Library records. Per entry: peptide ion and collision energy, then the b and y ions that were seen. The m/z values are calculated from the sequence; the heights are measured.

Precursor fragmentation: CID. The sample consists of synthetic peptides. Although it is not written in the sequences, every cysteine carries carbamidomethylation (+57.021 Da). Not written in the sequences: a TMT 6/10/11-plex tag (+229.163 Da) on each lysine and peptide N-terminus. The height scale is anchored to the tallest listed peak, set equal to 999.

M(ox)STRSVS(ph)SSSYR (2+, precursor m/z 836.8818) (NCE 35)
<p m="338.182" h="150"/> (y2)
<p m="425.214" h="150"/> (y3)
<p m="433.176" h="20"/> (y7++)
<p m="464.238" h="30"/> (b2)
<p m="476.692" h="20"/> (y8++)
<p m="512.246" h="200"/> (y4)
<p m="565.285" h="90"/> (b3)
<p m="581.262" h="90"/> (b8++)
<p m="599.278" h="999"/> (y5)
<p m="605.267" h="40"/> (y10++)
<p m="624.778" h="80"/> (b9++)
<p m="648.783" h="70"/> (y11++)
<p m="668.294" h="170"/> (b10++)
<p m="721.386" h="350"/> (b4)
<p m="749.826" h="190"/> (b11++)
<p m="766.277" h="729"/> (y6)
<p m="808.418" h="190"/> (b5)
<p m="865.345" h="40"/> (y7)
<p m="907.487" h="240"/> (b6)
<p m="952.377" h="260"/> (y8)
<p m="1074.485" h="20"/> (b7)
<p m="1108.478" h="50"/> (y9)
<p m="1209.526" h="70"/> (y10)
<p m="1296.558" h="110"/> (y11)
<p m="1335.581" h="30"/> (b10)
<p m="1498.645" h="120"/> (b11)

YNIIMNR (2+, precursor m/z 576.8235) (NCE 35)
<p m="175.119" h="110"/> (y1)
<p m="289.162" h="40"/> (y2)
<p m="393.234" h="200"/> (b1)
<p m="420.202" h="80"/> (y3)
<p m="507.276" h="290"/> (b2)
<p m="533.286" h="180"/> (y4)
<p m="620.361" h="669"/> (b3)
<p m="646.370" h="120"/> (y5)
<p m="733.445" h="999"/> (b4)
<p m="760.413" h="400"/> (y6)
<p m="864.485" h="470"/> (b5)
<p m="978.528" h="400"/> (b6)

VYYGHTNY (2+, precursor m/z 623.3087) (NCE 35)
<p m="296.124" h="30"/> (y2)
<p m="329.239" h="20"/> (b1)
<p m="397.172" h="60"/> (y3)
<p m="425.226" h="250"/> (b5++)
<p m="475.750" h="589"/> (b6++)
<p m="492.302" h="50"/> (b2)
<p m="532.772" h="999"/> (b7++)
<p m="534.231" h="310"/> (y4)
<p m="591.252" h="120"/> (y5)
<p m="655.365" h="60"/> (b3)
<p m="712.387" h="160"/> (b4)
<p m="754.315" h="20"/> (y6)
<p m="849.446" h="300"/> (b5)
<p m="917.379" h="30"/> (y7)
<p m="950.493" h="110"/> (b6)

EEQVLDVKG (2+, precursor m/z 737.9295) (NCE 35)
<p m="359.213" h="120"/> (b1)
<p m="433.297" h="130"/> (y2)
<p m="488.255" h="150"/> (b2)
<p m="532.366" h="979"/> (y3)
<p m="616.314" h="509"/> (b3)
<p m="647.393" h="290"/> (y4)
<p m="700.414" h="420"/> (b8++)
<p m="715.382" h="330"/> (b4)
<p m="760.477" h="200"/> (y5)
<p m="828.466" h="160"/> (b5)
<p m="859.545" h="130"/> (y6)
<p m="943.493" h="999"/> (b6)
<p m="987.604" h="130"/> (y7)
<p m="1042.562" h="130"/> (b7)
<p m="1116.646" h="110"/> (y8)

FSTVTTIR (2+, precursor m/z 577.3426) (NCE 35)
<p m="175.119" h="320"/> (y1)
<p m="288.203" h="90"/> (y2)
<p m="377.239" h="380"/> (b1)
<p m="389.251" h="60"/> (y3)
<p m="464.271" h="190"/> (b2)
<p m="490.298" h="130"/> (y4)
<p m="565.318" h="340"/> (b3)
<p m="589.367" h="120"/> (y5)
<p m="664.387" h="679"/> (b4)
<p m="690.414" h="230"/> (y6)
<p m="765.434" h="519"/> (b5)
<p m="777.446" h="999"/> (y7)
<p m="866.482" h="769"/> (b6)
<p m="979.566" h="280"/> (b7)

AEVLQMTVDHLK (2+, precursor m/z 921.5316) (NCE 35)
<p m="301.207" h="60"/> (b1)
<p m="376.276" h="360"/> (y1)
<p m="430.250" h="290"/> (b2)
<p m="471.285" h="10"/> (y6++)
<p m="489.360" h="220"/> (y2)
<p m="529.318" h="310"/> (b3)
<p m="600.834" h="20"/> (y8++)
<p m="626.419" h="999"/> (y3)
<p m="642.402" h="300"/> (b4)
<p m="657.376" h="10"/> (y9++)
<p m="677.355" h="110"/> (b10++)
<p m="706.910" h="30"/> (y10++)
<p m="733.897" h="30"/> (b11++)
<p m="741.446" h="310"/> (y4)
<p m="770.461" h="360"/> (b5)
<p m="771.432" h="140"/> (y11++)
<p m="840.514" h="130"/> (y5)
<p m="901.501" h="250"/> (b6)
<p m="941.562" h="180"/> (y6)
<p m="1002.549" h="150"/> (b7)
<p m="1072.602" h="230"/> (y7)
<p m="1101.618" h="90"/> (b8)
<p m="1200.661" h="130"/> (y8)
<p m="1216.645" h="819"/> (b9)
<p m="1313.745" h="190"/> (y9)
<p m="1353.703" h="130"/> (b10)
<p m="1412.813" h="130"/> (y10)
<p m="1466.787" h="130"/> (b11)
<p m="1541.856" h="50"/> (y11)

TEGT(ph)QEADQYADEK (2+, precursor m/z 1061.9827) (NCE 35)
<p m="331.218" h="90"/> (b1)
<p m="376.276" h="230"/> (y1)
<p m="460.260" h="200"/> (b2)
<p m="505.318" h="859"/> (y2)
<p m="517.282" h="80"/> (b3)
<p m="549.269" h="20"/> (y7++)
<p m="620.345" h="180"/> (y3)
<p m="691.382" h="220"/> (y4)
<p m="698.296" h="50"/> (b4)
<p m="713.338" h="20"/> (y10++)
<p m="826.355" h="30"/> (b5)
<p m="832.356" h="130"/> (y12++)
<p m="854.446" h="260"/> (y5)
<p m="955.397" h="260"/> (b6)
<p m="982.504" h="999"/> (y6)
<p m="1026.434" h="250"/> (b7)
<p m="1097.531" h="200"/> (y7)
<p m="1141.461" h="609"/> (b8)
<p m="1168.568" h="390"/> (y8)
<p m="1269.520" h="80"/> (b9)
<p m="1297.611" h="230"/> (y9)
<p m="1425.670" h="440"/> (y10)
<p m="1432.583" h="80"/> (b10)
<p m="1503.620" h="80"/> (b11)
<p m="1618.647" h="380"/> (b12)
<p m="1663.705" h="70"/> (y12)
<p m="1747.690" h="100"/> (b13)

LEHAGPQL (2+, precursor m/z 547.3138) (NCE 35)
<p m="260.160" h="10"/> (y2)
<p m="340.700" h="60"/> (b4++)
<p m="343.254" h="10"/> (b1)
<p m="357.213" h="150"/> (y3)
<p m="369.211" h="120"/> (b5++)
<p m="414.235" h="60"/> (y4)
<p m="417.737" h="60"/> (b6++)
<p m="472.297" h="90"/> (b2)
<p m="481.766" h="999"/> (b7++)
<p m="485.272" h="70"/> (y5)
<p m="609.356" h="290"/> (b3)
<p m="622.331" h="20"/> (y6)
<p m="680.393" h="250"/> (b4)
<p m="737.414" h="280"/> (b5)

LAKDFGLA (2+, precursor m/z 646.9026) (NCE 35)
<p m="343.254" h="50"/> (b1)
<p m="414.291" h="30"/> (b2)
<p m="443.792" h="999"/> (b4++)
<p m="517.326" h="120"/> (b5++)
<p m="545.837" h="330"/> (b6++)
<p m="602.379" h="480"/> (b7++)
<p m="879.514" h="50"/> (y6)
<p m="886.576" h="20"/> (b4)
<p m="950.551" h="110"/> (y7)

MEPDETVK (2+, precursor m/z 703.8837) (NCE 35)
<p m="361.211" h="130"/> (b1)
<p m="376.276" h="440"/> (y1)
<p m="410.734" h="20"/> (y5++)
<p m="459.261" h="30"/> (y6++)
<p m="475.344" h="110"/> (y2)
<p m="490.253" h="839"/> (b2)
<p m="576.392" h="160"/> (y3)
<p m="587.306" h="40"/> (b3)
<p m="820.461" h="40"/> (y5)
<p m="831.376" h="130"/> (b5)
<p m="917.514" h="999"/> (y6)
<p m="932.423" h="80"/> (b6)
<p m="1031.492" h="250"/> (b7)
<p m="1046.557" h="100"/> (y7)